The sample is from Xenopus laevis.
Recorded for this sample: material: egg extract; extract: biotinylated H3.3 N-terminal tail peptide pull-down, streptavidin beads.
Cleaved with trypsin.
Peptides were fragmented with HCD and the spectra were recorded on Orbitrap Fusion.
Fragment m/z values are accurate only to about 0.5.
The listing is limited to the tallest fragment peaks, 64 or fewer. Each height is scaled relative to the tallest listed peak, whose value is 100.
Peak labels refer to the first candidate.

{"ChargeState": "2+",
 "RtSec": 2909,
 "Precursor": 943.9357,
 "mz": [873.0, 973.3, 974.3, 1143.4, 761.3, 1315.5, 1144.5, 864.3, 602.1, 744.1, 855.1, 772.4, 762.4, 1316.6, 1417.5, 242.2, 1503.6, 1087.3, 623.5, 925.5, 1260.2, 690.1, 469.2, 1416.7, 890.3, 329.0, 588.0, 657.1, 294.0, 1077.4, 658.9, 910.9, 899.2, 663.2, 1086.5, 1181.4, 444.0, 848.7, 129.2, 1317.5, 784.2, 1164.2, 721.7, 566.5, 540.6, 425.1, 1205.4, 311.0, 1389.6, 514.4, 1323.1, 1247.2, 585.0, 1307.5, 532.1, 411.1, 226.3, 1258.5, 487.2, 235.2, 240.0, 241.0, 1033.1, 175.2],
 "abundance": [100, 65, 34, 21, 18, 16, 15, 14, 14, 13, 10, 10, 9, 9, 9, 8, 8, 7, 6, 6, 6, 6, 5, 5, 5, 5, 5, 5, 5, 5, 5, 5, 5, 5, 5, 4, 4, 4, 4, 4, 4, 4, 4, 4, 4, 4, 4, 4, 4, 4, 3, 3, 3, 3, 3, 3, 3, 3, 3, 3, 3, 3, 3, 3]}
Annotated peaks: b3 = 240.0, y4 = 532.1, y6 = 690.1, b9 = 744.1, y7 = 761.3, y7 13C = 762.4, y18-18^2 or y18-17^2 = 864.3, y18^2 = 873.0, y9 = 973.3, y9 13C = 974.3, y10 = 1086.5, y11 = 1143.4, y11 13C = 1144.5, y12 = 1258.5, y13 = 1315.5, y13 13C = 1316.6, y14 = 1416.7, y15 = 1503.6
Sequence: AAPGSSTGDGLPDAGTGNWR (near certain, 99%)
Chemical formula: C78H119N25O30 | Theoretical neutral mass: 1885.8555 Da | Matched intensity: 61% | Bond coverage: 12 of 19 | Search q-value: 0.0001